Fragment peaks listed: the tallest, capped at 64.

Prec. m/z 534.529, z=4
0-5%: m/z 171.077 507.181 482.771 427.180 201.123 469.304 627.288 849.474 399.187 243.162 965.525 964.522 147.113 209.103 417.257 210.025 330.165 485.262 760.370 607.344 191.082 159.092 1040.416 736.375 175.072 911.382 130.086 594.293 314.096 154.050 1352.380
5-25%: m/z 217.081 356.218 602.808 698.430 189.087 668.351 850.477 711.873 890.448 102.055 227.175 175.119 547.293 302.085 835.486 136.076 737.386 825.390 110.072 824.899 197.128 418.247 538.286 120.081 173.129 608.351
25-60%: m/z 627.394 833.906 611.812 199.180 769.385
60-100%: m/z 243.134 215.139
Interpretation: LEIIEDSLEEEHAPLNKR (secure)
Modified residues: none; Elemental formula: C92H151N25O33; Theoretical neutral mass: 2134.0906 Da; Explained intensity: 79%; Order not shown by the fragments: L1-E2, P14-L15, N16-K17
What each peak is: b2+ at 243.134; a2+ at 215.139; y5+ at 627.394; y14++ at 833.906; y10++ at 611.812; internal II-CO at 199.180; y13++ at 769.385; b3+ at 356.218; y10-H2O++ at 602.808; y6+ at 698.430; y11++ at 668.351; y12++ at 711.873; y15++ at 890.448; immonium E at 102.055; internal II at 227.175; y1+ at 175.119; y9++ at 547.293; y7+ at 835.486; y14-NH3++ at 825.390; immonium H at 110.072; y14-H2O++ at 824.899; y7++ at 418.247; y9-H2O++ at 538.286; internal SL-CO at 173.129; y8++ at 482.771; internal SL at 201.123; b4+ at 469.304; y8+ M+1 at 965.525; y8+ at 964.522; internal HA at 209.103; y3+ at 417.257; internal SLE at 330.165; internal EIIE at 485.262; y13-H2O++ at 760.370

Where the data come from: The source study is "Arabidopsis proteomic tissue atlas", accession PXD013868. Organism: Arabidopsis thaliana. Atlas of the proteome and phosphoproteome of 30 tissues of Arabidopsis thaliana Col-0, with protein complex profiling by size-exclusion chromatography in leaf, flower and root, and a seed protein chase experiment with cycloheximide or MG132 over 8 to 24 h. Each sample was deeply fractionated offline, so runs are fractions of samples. Sample details: strain: Columbia-0; genotype: wild type. The proteins were cleaved with trypsin. These are HCD spectra acquired on Q Exactive HF.